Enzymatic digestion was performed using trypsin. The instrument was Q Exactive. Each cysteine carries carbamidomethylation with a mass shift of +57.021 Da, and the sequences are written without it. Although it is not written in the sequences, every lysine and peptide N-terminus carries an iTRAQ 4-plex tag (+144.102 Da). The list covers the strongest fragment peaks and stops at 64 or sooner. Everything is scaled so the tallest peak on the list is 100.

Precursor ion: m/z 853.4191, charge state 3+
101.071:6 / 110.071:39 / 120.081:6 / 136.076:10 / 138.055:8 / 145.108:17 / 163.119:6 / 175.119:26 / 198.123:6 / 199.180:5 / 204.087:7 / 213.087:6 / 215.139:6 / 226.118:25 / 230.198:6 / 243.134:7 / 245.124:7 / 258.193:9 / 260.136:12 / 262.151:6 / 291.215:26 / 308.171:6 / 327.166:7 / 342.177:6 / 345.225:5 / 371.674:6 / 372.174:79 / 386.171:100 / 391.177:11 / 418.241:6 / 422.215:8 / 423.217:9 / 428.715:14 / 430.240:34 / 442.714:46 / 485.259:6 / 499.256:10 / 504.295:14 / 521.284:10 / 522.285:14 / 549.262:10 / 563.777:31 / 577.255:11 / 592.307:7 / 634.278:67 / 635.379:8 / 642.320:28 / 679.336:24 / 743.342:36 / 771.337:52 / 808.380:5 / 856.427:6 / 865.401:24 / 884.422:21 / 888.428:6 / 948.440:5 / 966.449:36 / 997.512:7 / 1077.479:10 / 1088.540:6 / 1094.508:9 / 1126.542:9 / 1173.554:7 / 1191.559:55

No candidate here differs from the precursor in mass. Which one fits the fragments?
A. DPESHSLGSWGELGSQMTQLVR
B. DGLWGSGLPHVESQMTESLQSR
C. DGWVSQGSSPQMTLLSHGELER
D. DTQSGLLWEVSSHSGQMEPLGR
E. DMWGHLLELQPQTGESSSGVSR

Result: E, DMWGHLLELQPQTGESSSGVSR.

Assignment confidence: 0.99
Fragment ions: 101.071 is Imm-Q, 110.071 is Imm-H, 145.108 is intact tag, 175.119 is y1, 198.123 is internal QP-CO, 215.139 is internal LE-CO, 226.118 is internal QP, 243.134 is internal LE, 245.124 is y2-NH3, 260.136 is b1, 262.151 is y2, 308.171 is internal GHL, 327.166 is internal PQT, 386.171 is b5²⁺, 391.177 is b2, 418.241 is y4, 442.714 is b6²⁺, 499.256 is b7²⁺, 549.262 is a3, 563.777 is b8²⁺, 577.255 is b3, 592.307 is y6, 634.278 is b4, 679.336 is y7, 743.342 is a5, 771.337 is b5, 808.380 is y8, 856.427 is a6, 865.401 is y9, 884.422 is b6, 948.440 is y10-H2O, 966.449 is y10, 997.512 is b7, 1077.479 is y11-NH3, 1094.508 is y11, 1126.542 is b8, 1173.554 is y12-H2O, 1191.559 is y12